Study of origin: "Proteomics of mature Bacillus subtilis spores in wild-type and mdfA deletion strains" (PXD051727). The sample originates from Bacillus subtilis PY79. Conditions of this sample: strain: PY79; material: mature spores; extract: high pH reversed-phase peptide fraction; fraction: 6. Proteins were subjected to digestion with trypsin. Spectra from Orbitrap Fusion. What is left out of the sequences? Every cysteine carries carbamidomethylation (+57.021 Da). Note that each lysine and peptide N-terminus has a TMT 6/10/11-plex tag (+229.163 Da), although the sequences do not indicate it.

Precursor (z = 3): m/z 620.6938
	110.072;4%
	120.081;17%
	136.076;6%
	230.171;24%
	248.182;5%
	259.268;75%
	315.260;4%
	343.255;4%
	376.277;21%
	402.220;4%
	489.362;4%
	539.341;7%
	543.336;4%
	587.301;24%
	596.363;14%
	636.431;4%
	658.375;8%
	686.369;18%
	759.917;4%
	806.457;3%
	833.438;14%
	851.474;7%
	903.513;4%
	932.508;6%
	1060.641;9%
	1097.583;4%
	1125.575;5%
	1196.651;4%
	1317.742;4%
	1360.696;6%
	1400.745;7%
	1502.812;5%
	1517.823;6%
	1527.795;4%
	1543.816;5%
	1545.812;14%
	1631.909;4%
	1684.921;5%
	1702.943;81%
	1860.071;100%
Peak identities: imm F at 120.08, whole tag at 230.17, a1 at 315.26, b1 at 343.26, y1 at 376.28, y2 at 489.36, b3 at 543.34, y3 at 636.43, a8 at 1097.58, b8 at 1125.58, y9 at 1317.74, y11 at 1517.82, precursor at 1860.07
Best match: IAEQEGVFVFLK plus a sodium ion in place of a proton (+21.982 Da), site not determined 0.40
Neutral mass: 1859.060 Da